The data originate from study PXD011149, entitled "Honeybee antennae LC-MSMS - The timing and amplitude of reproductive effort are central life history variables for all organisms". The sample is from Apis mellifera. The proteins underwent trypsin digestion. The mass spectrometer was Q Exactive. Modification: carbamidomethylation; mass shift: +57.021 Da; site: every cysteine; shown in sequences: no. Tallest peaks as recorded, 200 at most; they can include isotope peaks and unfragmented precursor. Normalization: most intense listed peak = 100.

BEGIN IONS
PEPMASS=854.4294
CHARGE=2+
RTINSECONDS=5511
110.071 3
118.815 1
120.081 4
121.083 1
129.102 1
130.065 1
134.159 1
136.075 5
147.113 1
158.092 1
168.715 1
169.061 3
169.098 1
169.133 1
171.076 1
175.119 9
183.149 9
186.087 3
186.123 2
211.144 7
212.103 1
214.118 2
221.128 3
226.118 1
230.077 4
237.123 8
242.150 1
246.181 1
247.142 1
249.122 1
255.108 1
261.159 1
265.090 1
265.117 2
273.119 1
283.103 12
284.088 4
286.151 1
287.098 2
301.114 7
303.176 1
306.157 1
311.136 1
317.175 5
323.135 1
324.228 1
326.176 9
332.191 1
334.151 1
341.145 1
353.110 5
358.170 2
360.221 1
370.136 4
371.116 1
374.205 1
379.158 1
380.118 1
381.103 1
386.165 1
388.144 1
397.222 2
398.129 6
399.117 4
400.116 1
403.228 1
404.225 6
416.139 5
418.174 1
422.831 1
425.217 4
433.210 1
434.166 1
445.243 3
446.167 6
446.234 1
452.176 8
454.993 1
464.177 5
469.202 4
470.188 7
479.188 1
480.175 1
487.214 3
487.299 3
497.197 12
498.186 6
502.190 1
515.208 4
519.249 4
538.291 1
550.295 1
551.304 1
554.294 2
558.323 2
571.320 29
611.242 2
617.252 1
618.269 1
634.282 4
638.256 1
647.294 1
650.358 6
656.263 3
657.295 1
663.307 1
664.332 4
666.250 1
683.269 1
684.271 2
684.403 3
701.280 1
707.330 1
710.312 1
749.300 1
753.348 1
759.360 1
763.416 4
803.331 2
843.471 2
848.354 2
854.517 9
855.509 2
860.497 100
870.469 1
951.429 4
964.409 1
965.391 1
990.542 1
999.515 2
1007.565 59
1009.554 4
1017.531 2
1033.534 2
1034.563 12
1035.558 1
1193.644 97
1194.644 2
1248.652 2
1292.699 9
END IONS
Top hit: EGDNVWFPIYAIQR
Confidence in the match: confident, 98%
Other contenders: none
Mass error: +1.5 ppm; Bond coverage: 8 of 13; Protein match: Uncharacterized protein LOC725621 (LOC725621, A0A7M7MTQ2); Residues: 927-940; Protein's organism: Apis mellifera; Measured neutral mass: 1706.844 Da; Residues whose order the peaks leave open: E1-N4, P8-I9, A11-I12
Marked peaks: 860.50 is y7 | 1193.64 is y9 | 1007.57 is y8 | 497.20 is b5-H2O | 175.12 is y1 | 183.15 is internal PI-CO | 211.14 is internal PI | 650.36 is y5 | 398.13 is b4-H2O | 498.19 is b5-NH3 | 416.14 is b4 | 136.08 is imm. Y | 399.12 is b4-NH3 | 515.21 is b5 | 120.08 is imm. F | 284.09 is b3-H2O | 230.08 is internal DN | 445.24 is internal PIYA | 169.06 is b2-H2O | 487.30 is y4 | 487.21 is a5 | 1194.64 is y9 iso1 | 848.35 is b7 | 214.12 is internal NV | 186.12 is internal NV-CO | 843.47 is y7-NH3 | 287.10 is internal GDN | 558.32 is internal PIYAI | 990.54 is y8-NH3 | 303.18 is y2 | 701.28 is b6 | 286.15 is y2-NH3 | 386.17 is internal GDNV | 388.14 is a4 | 683.27 is b6-H2O | 374.21 is internal PIY | 158.09 is y1-NH3 | 242.15 is internal IQ | 121.08 is imm. F iso1 | 400.12 is b4-NH3 iso1